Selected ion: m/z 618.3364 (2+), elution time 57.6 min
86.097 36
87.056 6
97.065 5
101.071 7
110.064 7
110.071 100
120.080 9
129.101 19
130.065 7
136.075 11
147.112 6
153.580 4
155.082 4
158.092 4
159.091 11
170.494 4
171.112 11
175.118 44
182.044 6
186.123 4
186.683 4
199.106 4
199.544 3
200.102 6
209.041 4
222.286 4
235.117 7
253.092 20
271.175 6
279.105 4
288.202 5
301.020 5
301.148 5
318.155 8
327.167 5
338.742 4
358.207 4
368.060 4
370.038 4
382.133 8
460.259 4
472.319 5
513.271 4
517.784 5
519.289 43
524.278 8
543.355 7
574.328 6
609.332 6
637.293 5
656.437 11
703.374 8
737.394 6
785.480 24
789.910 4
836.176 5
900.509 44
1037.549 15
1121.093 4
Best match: TPHDELAALLR
Confidence in the match: 0.99
Chemical formula: C54H90N16O17
Precursor error: -7.1 ppm
Explained intensity: 64%
Cleavages seen: 8 of 10
Protein: Regulator of SigK (NITMOv2_2458, A0A0K2GD38)
Protein's organism: Nitrospira moscoviensis
Precursor neutral mass: 1234.658 Da
Order taken from the database: T1-P2, A8-L9
Fragment assignments:
86.10,imm. L/I
110.07,imm. H
158.09,y1-NH3
171.11,a2
175.12,y1
199.11,b2
235.12,internal PH
253.09,internal HD
271.18,y2-NH3
288.20,y2
318.16,b3-H2O
382.13,internal HDE
472.32,y4
519.29,y9^2
543.36,y5
609.33,prec-H2O^2
656.44,y6
785.48,y7
900.51,y8
1037.55,y9

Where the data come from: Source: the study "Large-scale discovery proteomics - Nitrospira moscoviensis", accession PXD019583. Species of origin: Nitrospira moscoviensis. Recorded for this sample: run type: fraction series; strain: M-1; genome: NZ_CP011801.1; material: cells; medium: NOB mineral salts medium with nitrite; setting: membrane bioreactor, steady state; extract: soluble protein fraction, high pH reversed-phase fractionated; fraction: high pH fraction 5. Proteins were proteolysed with trypsin. For these measurements the instrument was Q Exactive.